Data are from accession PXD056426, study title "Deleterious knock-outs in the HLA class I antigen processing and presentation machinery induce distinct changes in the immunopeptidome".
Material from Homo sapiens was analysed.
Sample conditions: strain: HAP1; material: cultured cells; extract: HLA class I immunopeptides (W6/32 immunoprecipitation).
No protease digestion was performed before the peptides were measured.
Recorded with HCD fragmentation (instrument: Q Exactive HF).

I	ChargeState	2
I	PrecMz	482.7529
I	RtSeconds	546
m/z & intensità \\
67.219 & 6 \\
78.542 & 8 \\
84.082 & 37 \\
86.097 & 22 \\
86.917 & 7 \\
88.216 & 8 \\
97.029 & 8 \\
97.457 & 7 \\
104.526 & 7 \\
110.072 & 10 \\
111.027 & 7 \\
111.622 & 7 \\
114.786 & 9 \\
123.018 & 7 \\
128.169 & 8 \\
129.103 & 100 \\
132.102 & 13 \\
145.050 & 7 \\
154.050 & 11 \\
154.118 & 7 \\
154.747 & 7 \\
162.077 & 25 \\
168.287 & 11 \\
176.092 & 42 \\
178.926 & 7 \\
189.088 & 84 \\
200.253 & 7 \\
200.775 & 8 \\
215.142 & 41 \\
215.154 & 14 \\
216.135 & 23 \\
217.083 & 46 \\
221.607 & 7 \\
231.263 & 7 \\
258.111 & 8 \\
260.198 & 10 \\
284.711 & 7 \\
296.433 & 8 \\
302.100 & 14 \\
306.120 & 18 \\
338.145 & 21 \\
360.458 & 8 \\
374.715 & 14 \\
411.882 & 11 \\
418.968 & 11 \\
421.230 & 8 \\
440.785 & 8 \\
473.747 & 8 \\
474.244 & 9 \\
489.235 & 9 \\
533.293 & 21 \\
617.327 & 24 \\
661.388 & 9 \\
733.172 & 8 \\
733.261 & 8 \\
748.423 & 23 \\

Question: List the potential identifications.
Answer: SESKSGEKL (0.99)

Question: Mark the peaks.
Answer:
132.10: y1
260.20: y2
533.29: y5
661.39: y6
748.42: y7
374.72: y7++
217.08: b2
189.09: a2
473.75: precursor-H2O++
84.08: K-NH3 immonium
86.10: L/I immonium
474.24: precursor-H2O++ M+1